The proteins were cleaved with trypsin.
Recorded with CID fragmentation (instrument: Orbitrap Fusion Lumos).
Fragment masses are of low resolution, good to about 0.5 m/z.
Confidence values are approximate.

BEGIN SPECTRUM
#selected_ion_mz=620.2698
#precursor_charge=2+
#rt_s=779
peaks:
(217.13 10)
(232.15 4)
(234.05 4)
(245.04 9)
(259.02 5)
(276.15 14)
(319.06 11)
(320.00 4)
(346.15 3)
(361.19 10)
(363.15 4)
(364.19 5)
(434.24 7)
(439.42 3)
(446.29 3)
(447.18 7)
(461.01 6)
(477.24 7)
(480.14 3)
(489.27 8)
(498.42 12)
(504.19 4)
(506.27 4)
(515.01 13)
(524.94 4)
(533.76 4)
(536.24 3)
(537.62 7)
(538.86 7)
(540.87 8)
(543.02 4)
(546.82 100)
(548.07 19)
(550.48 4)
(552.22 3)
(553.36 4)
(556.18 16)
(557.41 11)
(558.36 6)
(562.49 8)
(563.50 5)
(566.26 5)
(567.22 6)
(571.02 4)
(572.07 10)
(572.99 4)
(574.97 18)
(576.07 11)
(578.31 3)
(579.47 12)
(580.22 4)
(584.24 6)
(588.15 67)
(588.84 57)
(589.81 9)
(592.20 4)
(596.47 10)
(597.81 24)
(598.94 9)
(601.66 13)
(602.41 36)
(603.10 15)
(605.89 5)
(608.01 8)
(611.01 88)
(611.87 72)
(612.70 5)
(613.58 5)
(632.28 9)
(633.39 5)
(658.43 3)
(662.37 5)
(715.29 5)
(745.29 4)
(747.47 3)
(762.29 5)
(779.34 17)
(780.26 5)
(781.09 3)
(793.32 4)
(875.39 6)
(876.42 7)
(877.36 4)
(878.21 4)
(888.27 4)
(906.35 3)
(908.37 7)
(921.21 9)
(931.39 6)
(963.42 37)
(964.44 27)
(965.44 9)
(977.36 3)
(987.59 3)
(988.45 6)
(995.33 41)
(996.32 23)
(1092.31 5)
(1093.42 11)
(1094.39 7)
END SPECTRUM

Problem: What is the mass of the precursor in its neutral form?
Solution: The calculation (m/z − 1.00728) × 2 returns 1238.525 Da.

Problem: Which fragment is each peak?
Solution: 319.06 (y3), 447.18 (y4), 632.28 (y6), 779.34 (y7), 908.37 (y8), 995.33 (y9), 498.42 (y9^2), 546.82 (y10^2), 245.04 (b2), 608.01 (b5), 793.32 (b7), 921.21 (b8), 1093.42 (b10), 762.29 (y7-NH3), 977.36 (y9-H2O), 217.13 (a2), 611.01 (parent-H2O^2), 633.39 (y6 M+1), 780.26 (y7 M+1), 996.32 (y9 M+1), 1094.39 (b10 M+1)

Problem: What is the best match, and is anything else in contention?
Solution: FPSEM(ox)NAQGDK
Estimated confidence: secure
Also possible: -

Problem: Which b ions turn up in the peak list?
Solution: b2, b5, b7, b8 and b10.

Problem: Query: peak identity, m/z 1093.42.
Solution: For m/z 1093.42, the assignment is b10: the first 10 residues (FPSEMNAQGD), charge 1+.